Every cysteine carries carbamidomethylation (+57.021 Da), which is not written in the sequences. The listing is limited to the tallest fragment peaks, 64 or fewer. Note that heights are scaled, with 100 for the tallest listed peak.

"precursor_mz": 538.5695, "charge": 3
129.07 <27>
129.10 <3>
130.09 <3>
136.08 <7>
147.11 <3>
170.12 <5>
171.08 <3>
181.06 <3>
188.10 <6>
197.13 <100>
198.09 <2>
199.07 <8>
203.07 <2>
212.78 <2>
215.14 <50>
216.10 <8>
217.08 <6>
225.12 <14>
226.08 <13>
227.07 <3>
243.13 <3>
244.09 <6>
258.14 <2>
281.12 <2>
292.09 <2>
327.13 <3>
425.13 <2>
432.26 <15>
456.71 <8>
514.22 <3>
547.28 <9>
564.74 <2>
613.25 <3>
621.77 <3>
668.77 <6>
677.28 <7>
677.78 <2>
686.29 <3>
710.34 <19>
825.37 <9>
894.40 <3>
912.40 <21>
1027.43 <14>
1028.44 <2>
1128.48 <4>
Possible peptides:
  EIENTDSDYDREK [high]
Mods: none
Calculated monoisotopic mass: 1612.6853 Da
Precursor error: +0.9 ppm
Bonds covered: 10 of 12
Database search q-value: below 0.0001
Observed mass: 1612.687 Da
Labelled peaks:
129.07 <27> = ?
129.10 <3> = y1-H2O
130.09 <3> = y1-NH3
136.08 <7> = immonium Y
147.11 <3> = y1
170.12 <5> = ?
171.08 <3> = ?
181.06 <3> = ?
188.10 <6> = internal-NT-CO
197.13 <100> = ?
198.09 <2> = internal-NT-H2O
199.07 <8> = internal-TD-H2O
203.07 <2> = internal-DS
212.78 <2> = ?
215.14 <50> = a2
216.10 <8> = internal-NT
217.08 <6> = internal-TD
225.12 <14> = b2-H2O
226.08 <13> = internal-EN-H2O
227.07 <3> = ?
243.13 <3> = b2
244.09 <6> = internal-EN
258.14 <2> = y2-H2O
281.12 <2> = ?
292.09 <2> = ?
327.13 <3> = ?
425.13 <2> = ?
432.26 <15> = y3
456.71 <8> = y7²⁺
514.22 <3> = y8²⁺
547.28 <9> = y4
564.74 <2> = y9²⁺
613.25 <3> = y10-NH3²⁺
621.77 <3> = y10²⁺
668.77 <6> = ?
677.28 <7> = y11-H2O²⁺
677.78 <2> = y11-NH3²⁺
686.29 <3> = y11²⁺
710.34 <19> = y5
825.37 <9> = y6
894.40 <3> = y7-H2O
912.40 <21> = y7
1027.43 <14> = y8
1028.44 <2> = ?
1128.48 <4> = y9

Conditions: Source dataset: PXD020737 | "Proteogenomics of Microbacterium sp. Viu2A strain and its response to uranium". In terms of species, the sample is from Microbacterium sp. Sample conditions: strain: Viu2A. The enzyme used for digestion was trypsin. MS instrument: Q Exactive HF.